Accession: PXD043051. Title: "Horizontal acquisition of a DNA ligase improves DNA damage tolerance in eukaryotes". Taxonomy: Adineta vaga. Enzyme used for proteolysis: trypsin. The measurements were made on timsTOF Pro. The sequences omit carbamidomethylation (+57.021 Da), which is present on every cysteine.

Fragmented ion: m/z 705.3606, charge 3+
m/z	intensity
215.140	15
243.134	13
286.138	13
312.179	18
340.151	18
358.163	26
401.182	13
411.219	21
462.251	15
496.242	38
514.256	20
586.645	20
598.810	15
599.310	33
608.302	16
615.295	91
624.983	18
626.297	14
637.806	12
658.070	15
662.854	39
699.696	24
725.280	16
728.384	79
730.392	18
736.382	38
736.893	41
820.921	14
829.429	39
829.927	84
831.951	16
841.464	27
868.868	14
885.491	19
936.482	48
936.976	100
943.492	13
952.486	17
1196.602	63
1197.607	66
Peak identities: 312.179 is y2, 514.256 is y3, 615.295 is y4, 728.384 is y5, 841.464 is y6, 1196.602 is y9, 598.810 is y9 2+, 662.854 is y10 2+, 736.382 is y11 2+, 829.429 is y12 2+, 936.482 is y14 2+, 243.134 is b2, 358.163 is b3, 496.242 is y3-H2O, 952.486 is y7-H2O, 820.921 is y12-NH3 2+, 340.151 is b3-H2O, 215.140 is a2, 699.696 is p-NH3 3+, 401.182 is int(DVW), 462.251 is int(WFK), 936.976 is y14 2+ 13C, 1197.607 is y9 13C
Best candidate: EIDVWFKPEEILTW[Oxidation]HR
P(correct): 85%
Lower-ranked matches: EIDVWFKPEEILTWH[Oxidation]R (5%)
Modifications: oxidation on W14 | Molecular formula: C100H144N24O27 | Error: -1.6 ppm | Bonds covered: 11 of 15 | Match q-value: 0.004 | Observed mass: 2113.060 Da